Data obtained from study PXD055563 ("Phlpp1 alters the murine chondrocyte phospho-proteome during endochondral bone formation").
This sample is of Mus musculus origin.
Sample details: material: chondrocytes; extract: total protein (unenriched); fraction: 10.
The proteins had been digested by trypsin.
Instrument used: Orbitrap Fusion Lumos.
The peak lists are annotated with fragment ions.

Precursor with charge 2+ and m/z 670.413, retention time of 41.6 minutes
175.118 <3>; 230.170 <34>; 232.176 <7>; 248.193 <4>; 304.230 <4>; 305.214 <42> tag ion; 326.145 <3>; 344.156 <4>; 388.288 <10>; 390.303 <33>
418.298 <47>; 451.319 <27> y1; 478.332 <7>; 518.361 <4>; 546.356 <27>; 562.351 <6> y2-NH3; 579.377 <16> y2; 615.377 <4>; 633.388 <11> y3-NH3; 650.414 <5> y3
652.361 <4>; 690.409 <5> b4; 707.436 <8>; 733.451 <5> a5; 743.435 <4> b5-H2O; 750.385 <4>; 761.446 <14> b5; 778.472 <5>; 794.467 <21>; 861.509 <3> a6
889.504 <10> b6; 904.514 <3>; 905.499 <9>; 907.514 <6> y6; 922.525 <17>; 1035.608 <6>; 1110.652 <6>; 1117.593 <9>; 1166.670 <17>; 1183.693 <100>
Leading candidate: (tmtpro)-KGEAAQK(tmtpro)
Assignment confidence: weak
Other possibilities: K(tmtpro)GEAAQK(tmtpro), very weak
Positional isomers that this scan does not fully resolve.
Measured neutral mass: 1338.811 Da